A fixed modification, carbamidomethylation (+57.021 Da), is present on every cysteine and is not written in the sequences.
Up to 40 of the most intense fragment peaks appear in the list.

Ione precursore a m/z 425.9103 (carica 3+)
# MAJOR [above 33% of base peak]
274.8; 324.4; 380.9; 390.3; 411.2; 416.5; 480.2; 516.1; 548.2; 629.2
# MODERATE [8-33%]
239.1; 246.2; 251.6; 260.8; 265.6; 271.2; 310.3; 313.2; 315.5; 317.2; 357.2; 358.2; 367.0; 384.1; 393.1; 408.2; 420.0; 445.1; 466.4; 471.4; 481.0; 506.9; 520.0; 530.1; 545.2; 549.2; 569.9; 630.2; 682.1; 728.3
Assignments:
- b2, 239.1
- y2, 246.2
- b5^2, 274.8
- y3, 317.2
- b6^2, 324.4
- b7^2, 380.9
- b4-H2O, 393.1
- b4, 411.2
- b8^2, 416.5
- precursor-H2O^3, 420.0
- y4, 445.1
- b9^2, 480.2
- y5, 516.1
- b5-H2O, 530.1
- b5, 548.2
- b5 M+1, 549.2
- y11^2, 569.9
- y6, 629.2
- y6 M+1, 630.2
- y7, 728.3
Peptide call: HTTAHVLAQAVK
Chance of being right: 0.99
Theoretical neutral mass: 1274.7095 Da
Mass error: -0.4 ppm
Matched intensity: 64%
Backbone bonds with an ion: 9 of 11
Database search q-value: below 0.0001
Source protein: Threonine--tRNA ligase 2 (thrZ, P18256)
Residues: 76-87
Stretches of unproven order: T3-A4, V11-K12

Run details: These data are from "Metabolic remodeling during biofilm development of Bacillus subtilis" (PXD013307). Biological source: Bacillus subtilis subsp. subtilis NCIB 3610 = ATCC 6051 = DSM 10. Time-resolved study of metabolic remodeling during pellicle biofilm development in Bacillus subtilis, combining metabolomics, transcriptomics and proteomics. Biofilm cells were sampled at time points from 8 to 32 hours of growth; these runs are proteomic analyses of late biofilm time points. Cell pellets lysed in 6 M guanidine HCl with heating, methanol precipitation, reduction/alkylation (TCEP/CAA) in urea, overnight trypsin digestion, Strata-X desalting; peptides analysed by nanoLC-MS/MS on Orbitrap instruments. Conditions of this sample: strain: NCIB 3610; material: pellicle biofilm cells; time: 32 h. The proteins underwent trypsin digestion. Fragmentation type: HCD. The fragment scans are low resolution (about ±0.5 m/z).